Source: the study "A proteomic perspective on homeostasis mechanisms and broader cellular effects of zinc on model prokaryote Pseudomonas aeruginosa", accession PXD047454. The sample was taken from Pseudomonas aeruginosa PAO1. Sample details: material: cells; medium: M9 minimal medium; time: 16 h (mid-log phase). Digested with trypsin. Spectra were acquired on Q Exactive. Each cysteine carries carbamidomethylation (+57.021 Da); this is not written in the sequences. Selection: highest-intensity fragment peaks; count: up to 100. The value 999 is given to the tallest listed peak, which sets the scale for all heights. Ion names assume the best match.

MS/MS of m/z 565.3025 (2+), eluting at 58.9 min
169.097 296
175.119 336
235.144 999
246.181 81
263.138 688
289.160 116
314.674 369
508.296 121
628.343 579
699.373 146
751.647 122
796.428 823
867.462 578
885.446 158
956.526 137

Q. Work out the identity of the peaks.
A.
- y1, 175.119
- y2, 289.160
- y5, 628.343
- y5++, 314.674
- y6, 699.373
- y7, 796.428
- y8, 867.462
- b2, 263.138
- a2, 235.144
- internal AP, 169.097

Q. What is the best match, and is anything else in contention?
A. YVAPAPIENR
Match probability: 99%

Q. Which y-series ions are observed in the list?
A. y1, y2, y5, y6, y7 and y8.

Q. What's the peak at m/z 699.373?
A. Peak at m/z 699.373, assigned y6: the last 6 residues (APIENR), charge 1+.

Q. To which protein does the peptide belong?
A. Probable AMP-binding enzyme (PA1617, Q9I3A5), residues 433 to 442.

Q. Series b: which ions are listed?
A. b2.